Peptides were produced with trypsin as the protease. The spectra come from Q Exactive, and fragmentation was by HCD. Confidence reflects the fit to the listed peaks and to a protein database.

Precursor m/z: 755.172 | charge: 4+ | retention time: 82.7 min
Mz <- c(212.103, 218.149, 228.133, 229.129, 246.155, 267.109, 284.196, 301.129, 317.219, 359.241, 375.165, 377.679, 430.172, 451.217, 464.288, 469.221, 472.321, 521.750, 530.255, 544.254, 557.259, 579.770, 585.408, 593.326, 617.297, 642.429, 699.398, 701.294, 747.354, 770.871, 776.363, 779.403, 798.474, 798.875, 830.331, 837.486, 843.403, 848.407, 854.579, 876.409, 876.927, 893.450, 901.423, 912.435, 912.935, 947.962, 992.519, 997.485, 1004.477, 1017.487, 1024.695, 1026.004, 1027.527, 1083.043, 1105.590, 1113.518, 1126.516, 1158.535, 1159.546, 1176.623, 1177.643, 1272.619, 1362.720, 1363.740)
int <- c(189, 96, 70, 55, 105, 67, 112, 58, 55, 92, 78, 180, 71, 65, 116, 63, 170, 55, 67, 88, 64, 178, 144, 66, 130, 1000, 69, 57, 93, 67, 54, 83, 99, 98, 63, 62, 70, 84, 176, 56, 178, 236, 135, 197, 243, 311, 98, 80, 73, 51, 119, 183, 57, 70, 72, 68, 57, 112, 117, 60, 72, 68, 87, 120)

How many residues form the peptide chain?
Its length is 29 residues.

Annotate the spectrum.
int(GIG)	228.133
y2-NH3	229.129
y2	246.155
int(HE)	267.109
int(LGL)	284.196
y3	359.241
int(PWQG)	469.221
y4	472.321
y5	585.408
y6	642.429
b6	701.294
b14 2+	798.875
b7	830.331
b15 2+	848.407
y8	854.579
b16 2+	876.927
b17 2+	912.435
b17 2+ iso1	912.935
b18 2+	947.962
b19 2+	997.485
b20-NH3 2+	1017.487
y10	1024.695
b20 2+	1026.004

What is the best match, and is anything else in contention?
* ADDYVHEKPWQGIGVGAAVGLVLGLLLAR (secure)